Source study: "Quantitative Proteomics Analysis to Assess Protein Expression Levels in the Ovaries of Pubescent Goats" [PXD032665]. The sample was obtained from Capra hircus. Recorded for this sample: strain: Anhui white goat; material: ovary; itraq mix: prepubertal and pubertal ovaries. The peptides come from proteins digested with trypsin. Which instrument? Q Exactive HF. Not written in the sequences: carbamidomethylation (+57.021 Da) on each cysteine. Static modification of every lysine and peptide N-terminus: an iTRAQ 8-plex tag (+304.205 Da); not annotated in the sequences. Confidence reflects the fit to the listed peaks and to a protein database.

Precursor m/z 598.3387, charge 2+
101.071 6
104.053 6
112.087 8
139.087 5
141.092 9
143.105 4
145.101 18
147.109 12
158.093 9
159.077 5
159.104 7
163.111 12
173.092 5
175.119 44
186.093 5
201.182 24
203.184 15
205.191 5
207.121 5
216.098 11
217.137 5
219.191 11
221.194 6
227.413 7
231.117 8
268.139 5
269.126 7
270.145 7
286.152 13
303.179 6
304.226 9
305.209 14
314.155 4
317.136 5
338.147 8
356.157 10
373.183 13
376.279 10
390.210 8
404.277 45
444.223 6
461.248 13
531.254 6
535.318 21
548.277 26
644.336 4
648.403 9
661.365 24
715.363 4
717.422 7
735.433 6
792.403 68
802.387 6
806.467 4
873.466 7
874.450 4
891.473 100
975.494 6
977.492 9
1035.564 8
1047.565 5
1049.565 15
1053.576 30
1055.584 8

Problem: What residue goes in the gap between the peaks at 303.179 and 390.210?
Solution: Gap of 87.031 observed, consistent with residue mass 87.032 for serine (S).

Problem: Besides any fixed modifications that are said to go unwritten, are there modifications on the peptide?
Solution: No reportable modification.

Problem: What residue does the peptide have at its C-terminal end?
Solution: That is arginine (R).

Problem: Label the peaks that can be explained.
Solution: 175.12 -> y1 +R, 303.18 -> y2 +Q, 390.21 -> y3 +S, 461.25 -> y4 +A, 548.28 -> y5 +S, 661.37 -> y6 +L, 792.40 -> y7 +M, 404.28 -> b1 +V, 535.32 -> b2 +M, 648.40 -> b3 +L, 735.43 -> b4 +S, 806.47 -> b5 +A, 158.09 -> y1-NH3, 286.15 -> y2-NH3, 373.18 -> y3-NH3, 444.22 -> y4-NH3, 531.25 -> y5-NH3, 644.34 -> y6-NH3, 717.42 -> b4-H2O, 376.28 -> a1, 159.08 -> int. SA, 216.10 -> int. SQ, 101.07 -> imm(Q), 104.05 -> imm(M), 112.09 -> imm(R-NH3)

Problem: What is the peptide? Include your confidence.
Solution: {"VMLSASQR": "99%"}

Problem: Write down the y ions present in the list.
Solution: y1, y2, y3, y4, y5, y6 and y7.